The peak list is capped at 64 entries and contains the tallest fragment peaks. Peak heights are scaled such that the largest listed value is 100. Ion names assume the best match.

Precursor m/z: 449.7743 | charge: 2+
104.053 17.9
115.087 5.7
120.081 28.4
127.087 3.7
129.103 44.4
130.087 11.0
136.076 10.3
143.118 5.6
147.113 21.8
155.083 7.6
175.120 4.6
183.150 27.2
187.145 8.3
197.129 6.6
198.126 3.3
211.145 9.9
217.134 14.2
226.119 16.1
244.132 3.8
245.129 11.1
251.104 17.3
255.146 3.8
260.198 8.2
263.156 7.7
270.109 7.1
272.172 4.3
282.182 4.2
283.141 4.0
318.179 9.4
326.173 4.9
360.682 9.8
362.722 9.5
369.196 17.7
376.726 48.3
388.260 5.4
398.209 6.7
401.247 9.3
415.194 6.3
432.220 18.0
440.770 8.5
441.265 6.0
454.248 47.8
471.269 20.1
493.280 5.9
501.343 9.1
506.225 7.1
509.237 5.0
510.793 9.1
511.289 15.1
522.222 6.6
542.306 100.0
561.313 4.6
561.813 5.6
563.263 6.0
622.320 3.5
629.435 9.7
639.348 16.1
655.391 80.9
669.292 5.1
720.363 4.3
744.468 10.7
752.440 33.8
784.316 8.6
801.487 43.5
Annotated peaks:
| m/z | ion |
|---|---|
| 147.113 | y1 |
| 260.198 | y2 |
| 388.260 | y3 |
| 511.289 | b6 |
| 639.348 | b7 |
| 752.440 | b8 |
| 129.103 | y1-18 |
| 130.087 | y1-17 |
| 493.280 | b6-18 |
| 622.320 | b7-17 |
| 440.770 | parent-18^2 |
Putative IDs: {"AGLTPAQLK": "90%"}
Modified residues: none
Monoisotopic mass: 897.5284 Da
Bonds covered: 3 of 8
Taxon: Nitratidesulfovibrio vulgaris
Another precursor seems to contribute: DYKDFDMNGNK (3+, m/z 449.53): y3 318.179, y4 432.220, b4 522.222, y5 563.263, b5 669.292, b6 784.316

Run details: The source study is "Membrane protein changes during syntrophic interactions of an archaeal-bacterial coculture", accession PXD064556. The study covers Nitratidesulfovibrio vulgaris str. Hildenborough and Methanococcus maripaludis S2. Digest: trypsin. Run on Orbitrap Exploris 480, fragmented with HCD.